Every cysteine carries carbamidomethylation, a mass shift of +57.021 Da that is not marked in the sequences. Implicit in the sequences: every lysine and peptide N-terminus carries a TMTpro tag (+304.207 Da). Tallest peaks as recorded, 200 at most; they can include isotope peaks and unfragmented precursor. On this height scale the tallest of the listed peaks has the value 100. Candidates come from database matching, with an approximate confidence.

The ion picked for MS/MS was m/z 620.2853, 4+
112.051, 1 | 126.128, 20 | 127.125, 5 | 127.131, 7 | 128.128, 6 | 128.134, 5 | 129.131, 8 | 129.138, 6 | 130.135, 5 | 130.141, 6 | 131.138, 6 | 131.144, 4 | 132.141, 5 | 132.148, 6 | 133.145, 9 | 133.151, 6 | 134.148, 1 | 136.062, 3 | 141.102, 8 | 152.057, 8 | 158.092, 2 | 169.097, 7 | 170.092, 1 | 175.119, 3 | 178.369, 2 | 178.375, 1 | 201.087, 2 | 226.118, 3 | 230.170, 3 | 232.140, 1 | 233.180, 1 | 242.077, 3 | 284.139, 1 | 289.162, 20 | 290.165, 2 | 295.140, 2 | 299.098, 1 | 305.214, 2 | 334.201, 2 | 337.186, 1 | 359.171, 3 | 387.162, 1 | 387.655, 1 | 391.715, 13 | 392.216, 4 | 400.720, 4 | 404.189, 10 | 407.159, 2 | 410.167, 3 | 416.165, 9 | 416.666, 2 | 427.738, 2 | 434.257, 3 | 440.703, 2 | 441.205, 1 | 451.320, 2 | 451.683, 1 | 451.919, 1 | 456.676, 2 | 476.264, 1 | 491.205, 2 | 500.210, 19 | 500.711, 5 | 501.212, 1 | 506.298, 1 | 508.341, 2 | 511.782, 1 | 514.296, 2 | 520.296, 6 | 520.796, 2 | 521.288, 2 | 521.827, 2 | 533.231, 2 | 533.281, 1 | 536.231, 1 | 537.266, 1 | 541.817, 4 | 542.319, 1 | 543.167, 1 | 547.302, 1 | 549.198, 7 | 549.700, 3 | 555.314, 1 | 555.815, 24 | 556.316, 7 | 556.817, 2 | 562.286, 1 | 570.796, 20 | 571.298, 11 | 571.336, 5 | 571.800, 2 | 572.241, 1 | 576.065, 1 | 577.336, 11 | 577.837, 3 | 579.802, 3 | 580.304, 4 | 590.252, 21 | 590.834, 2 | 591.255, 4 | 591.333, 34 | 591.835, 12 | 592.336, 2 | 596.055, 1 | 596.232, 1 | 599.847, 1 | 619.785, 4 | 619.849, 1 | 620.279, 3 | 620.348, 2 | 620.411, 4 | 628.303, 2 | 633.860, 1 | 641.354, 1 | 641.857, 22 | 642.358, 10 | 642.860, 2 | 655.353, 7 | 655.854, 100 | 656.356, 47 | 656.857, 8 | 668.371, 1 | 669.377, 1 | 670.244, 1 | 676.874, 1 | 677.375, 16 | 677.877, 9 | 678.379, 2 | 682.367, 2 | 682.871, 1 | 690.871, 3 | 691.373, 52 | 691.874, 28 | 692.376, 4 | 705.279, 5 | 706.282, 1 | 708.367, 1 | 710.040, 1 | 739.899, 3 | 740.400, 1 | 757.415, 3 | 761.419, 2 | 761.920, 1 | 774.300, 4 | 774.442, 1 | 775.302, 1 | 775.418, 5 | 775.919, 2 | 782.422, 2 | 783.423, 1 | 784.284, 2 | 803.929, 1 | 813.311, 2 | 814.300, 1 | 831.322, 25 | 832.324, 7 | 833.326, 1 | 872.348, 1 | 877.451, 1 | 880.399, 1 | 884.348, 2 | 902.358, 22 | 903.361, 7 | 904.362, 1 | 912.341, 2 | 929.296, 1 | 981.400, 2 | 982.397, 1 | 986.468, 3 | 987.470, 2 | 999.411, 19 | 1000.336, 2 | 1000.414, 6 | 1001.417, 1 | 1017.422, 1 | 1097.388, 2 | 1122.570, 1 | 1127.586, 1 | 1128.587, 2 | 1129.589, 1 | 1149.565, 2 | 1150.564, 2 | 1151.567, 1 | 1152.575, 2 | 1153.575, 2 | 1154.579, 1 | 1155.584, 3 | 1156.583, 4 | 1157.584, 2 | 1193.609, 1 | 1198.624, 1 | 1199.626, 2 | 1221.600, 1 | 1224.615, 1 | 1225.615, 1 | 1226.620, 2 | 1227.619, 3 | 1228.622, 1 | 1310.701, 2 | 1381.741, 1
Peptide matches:
1. ESPRPPAAAEAPAGS[+79.9663]DGEDGGR (prob. 0.99)
Modifications: phosphorylation on S15; Elemental formula: C92[13C]7H158N29[15N]2O41P; Precursor mass error: -1.0 ppm; Share of listed intensity explained: 70%; Observed mass: 2477.112 Da; Order not shown by the fragments: P3-R4, P5-A7
Fragment matches: {"126.128": "reporter", "127.125": "reporter", "127.131": "reporter", "128.128": "reporter", "128.134": "reporter", "129.131": "reporter", "129.138": "reporter", "130.135": "reporter", "130.141": "reporter", "131.138": "reporter", "131.144": "reporter", "132.141": "reporter", "132.148": "reporter", "133.145": "reporter", "133.151": "reporter", "134.148": "reporter", "141.102": "PA-CO internal", "158.092": "y1-NH3", "169.097": "PA internal", "175.119": "y1", "201.087": "AE internal", "226.118": "PAG internal", "232.140": "y2", "289.162": "y3", "290.165": "y3 13C", "305.214": "cleaved tag", "337.186": "PPAA internal", "387.162": "y4-NH3", "387.655": "y8-H3PO4²⁺", "404.189": "y4", "416.165": "y9-H3PO4²⁺", "416.666": "y9-H3PO4²⁺ 13C", "427.738": "b5-NH3²⁺", "434.257": "b1", "451.683": "y10-H3PO4²⁺", "476.264": "b6-NH3²⁺", "500.210": "y11-H3PO4²⁺", "500.711": "y11-H3PO4²⁺ 13C", "501.212": "y11-H3PO4²⁺ 13C2", "511.782": "b7-NH3²⁺", "520.296": "b7²⁺", "520.796": "b7²⁺ 13C", "521.288": "b2", "533.231": "y5", "537.266": "PPAAAE internal", "547.302": "b8-NH3²⁺", "549.198": "y11²⁺", "549.700": "y11²⁺ 13C", "555.815": "b8²⁺", "556.316": "b8²⁺ 13C", "556.817": "b8²⁺ 13C2", "572.241": "y6-H2O", "590.252": "y6", "591.255": "y6 13C", "591.333": "b9²⁺", "591.835": "b9²⁺ 13C", "592.336": "b9²⁺ 13C2", "655.854": "b10²⁺", "656.356": "b10²⁺ 13C", "656.857": "b10²⁺ 13C2", "682.367": "b11-H2O²⁺", "682.871": "b11-H2O²⁺ 13C", "691.373": "b11²⁺", "691.874": "b11²⁺ 13C", "692.376": "b11²⁺ 13C2", "705.279": "y7", "706.282": "y7 13C", "739.899": "b12²⁺", "740.400": "b12²⁺ 13C", "757.415": "b4-NH3", "774.300": "y8-H3PO4", "774.442": "b4", "775.302": "y8-H3PO4 13C", "775.418": "b13²⁺", "775.919": "b13²⁺ 13C", "803.929": "b14²⁺", "831.322": "y9-H3PO4", "832.324": "y9-H3PO4 13C", "833.326": "y9-H3PO4 13C2", "902.358": "y10-H3PO4", "903.361": "y10-H3PO4 13C", "904.362": "y10-H3PO4 13C2", "929.296": "y9", "999.411": "y11-H3PO4", "1000.336": "y10", "1000.414": "y11-H3PO4 13C", "1001.417": "y11-H3PO4 13C2", "1097.388": "y11", "1310.701": "b10", "1381.741": "b11"}

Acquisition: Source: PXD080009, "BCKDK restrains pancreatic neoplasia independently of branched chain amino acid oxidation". Sample organism: Mus musculus. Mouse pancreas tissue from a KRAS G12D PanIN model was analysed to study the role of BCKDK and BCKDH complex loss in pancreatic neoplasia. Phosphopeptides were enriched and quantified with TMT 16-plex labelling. Recorded for this sample: material: pancreas tissue; extract: phosphopeptide enrichment (Fe-NTA). Proteins were subjected to digestion with trypsin. Instrument = Orbitrap Fusion Lumos; fragmentation = HCD.